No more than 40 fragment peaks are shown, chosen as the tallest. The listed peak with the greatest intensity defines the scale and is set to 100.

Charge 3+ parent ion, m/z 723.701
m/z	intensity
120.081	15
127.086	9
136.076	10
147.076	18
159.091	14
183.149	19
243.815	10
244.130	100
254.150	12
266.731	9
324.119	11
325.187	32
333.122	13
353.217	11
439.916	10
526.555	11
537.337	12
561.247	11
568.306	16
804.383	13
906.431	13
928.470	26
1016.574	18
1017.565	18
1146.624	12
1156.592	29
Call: GPVVLAEDFLDIM(ox)GQPINPQ
P(correct): 90%
Lower-ranked matches: none found
PTMs: oxidation on M13
Elemental formula: C97H153N23O31S
Explained intensity: 62%
Source protein: V-type proton ATPase subunit B, brain isoform (Atp6v1b2, P62815)
Protein's organism: Rattus norvegicus
Specificity: one end was not made by the enzyme
Annotation: 120.081 (immonium F), 127.086 (a2), 147.076 (y1), 244.130 (y2), 254.150 (b3), 325.187 (internal PIN), 333.122 (internal M(ox)GQ), 353.217 (b4), 537.337 (b6), 568.306 (y5), 928.470 (b9), 1156.592 (b11)

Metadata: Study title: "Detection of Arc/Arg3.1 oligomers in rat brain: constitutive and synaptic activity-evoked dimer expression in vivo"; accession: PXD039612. This one is from Rattus norvegicus. The protease here was trypsin. Instrument: Orbitrap Exploris 480, HCD.